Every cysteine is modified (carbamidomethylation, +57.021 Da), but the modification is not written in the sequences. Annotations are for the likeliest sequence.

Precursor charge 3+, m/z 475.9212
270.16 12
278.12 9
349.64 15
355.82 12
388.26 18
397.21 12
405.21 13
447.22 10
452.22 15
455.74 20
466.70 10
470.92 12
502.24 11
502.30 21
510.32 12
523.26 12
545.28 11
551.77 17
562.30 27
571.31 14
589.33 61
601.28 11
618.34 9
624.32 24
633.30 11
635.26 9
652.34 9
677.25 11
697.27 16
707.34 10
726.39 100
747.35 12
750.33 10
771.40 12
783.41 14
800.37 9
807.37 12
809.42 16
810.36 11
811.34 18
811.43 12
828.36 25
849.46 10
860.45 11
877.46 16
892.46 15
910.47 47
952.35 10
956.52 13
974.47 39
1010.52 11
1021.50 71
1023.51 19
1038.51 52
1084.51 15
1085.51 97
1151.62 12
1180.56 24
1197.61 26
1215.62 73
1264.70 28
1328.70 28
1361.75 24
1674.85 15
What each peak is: 726.39 [y7], 1085.51 [y10-NH3], 1215.62 [y11], 589.33 [y6], 1038.51 [b9], 910.47 [y9-CH4SO], 974.47 [y9], 1264.70 [y12-CH4SO], 1328.70 [y12], 1197.61 [y11-H2O], 502.30 [y5], 388.26 [y4], 551.77 [y10++], 452.22 [int HSNL], 1084.51 [y10-H2O], 571.31 [y6-H2O], 1151.62 [y11-CH4SO], 1010.52 [a9]
Potential peptides:
* PLIQTM(+15.99)HSNLAGK (99%)
Mods: oxidation on M6
Chemical formula: C61H104N18O19S
Precursor mass error: -2.0 ppm
Share of listed intensity explained: 49%
Bonds covered: 8 of 12
Measured neutral mass: 1424.742 Da

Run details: Species sampled: Mus musculus. Conditions of this sample: treatment: proximity-dependent biotinylation of Lima1 interactors; extract: anti-biotin antibody enrichment of biotinylated peptides. Digestion protease: trypsin. Instrument: timsTOF Pro. Peaks come from MaxQuant's processed lists, in which most multiply charged fragments are given as 1+.